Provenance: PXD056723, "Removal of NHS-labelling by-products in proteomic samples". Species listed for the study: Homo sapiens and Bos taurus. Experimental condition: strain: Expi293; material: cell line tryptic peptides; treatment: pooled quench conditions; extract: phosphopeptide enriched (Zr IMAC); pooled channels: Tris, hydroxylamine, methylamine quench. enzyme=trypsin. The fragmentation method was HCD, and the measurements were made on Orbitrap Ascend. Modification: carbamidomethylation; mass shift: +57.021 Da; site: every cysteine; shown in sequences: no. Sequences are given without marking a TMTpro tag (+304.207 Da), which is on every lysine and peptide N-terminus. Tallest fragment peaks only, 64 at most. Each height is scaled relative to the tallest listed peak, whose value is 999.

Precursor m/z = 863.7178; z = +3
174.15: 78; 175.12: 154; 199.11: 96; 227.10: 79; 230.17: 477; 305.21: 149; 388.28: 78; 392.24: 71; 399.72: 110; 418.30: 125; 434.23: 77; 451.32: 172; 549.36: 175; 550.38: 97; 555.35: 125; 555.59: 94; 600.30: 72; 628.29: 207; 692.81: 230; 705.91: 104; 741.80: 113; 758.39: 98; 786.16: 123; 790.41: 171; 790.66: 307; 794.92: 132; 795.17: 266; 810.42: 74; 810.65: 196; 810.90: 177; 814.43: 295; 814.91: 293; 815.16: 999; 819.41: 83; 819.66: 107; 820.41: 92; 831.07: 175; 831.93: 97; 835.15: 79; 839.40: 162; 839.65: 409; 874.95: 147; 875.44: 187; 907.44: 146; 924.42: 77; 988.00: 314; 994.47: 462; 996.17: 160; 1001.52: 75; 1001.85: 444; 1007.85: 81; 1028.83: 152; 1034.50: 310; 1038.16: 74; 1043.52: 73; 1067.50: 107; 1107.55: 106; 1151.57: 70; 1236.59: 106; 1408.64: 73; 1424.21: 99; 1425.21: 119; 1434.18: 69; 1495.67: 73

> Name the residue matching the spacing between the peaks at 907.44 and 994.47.
Measured gap 87.03 versus residue mass 87.03: a match to serine (S).

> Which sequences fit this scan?
1) IHQDS(ph)ESGDELSSSSTEQIR | 0.98

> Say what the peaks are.
175.12 → y1
305.21 → cleaved tag
399.72 → b4 2+
418.30 → b1
434.23 → b5-H3PO4 2+
555.35 → b2
628.29 → b9-H3PO4 2+
692.81 → b10-H3PO4 2+
741.80 → b10 2+
820.41 → y7
831.07 → p-H3PO4 3+
907.44 → y8
994.47 → y9
1107.55 → y10
1236.59 → y11
1408.64 → y13
1495.67 → y14

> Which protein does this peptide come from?
Rho GTPase-activating protein 12 (ARHGAP12, Q8IWW6, Homo sapiens), residues 209 to 228.

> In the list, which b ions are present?
b1, b2, b4 and b10.

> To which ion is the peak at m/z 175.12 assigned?
The peak at m/z 175.12 comes from y1, that is, the last residue (R), charge 1+.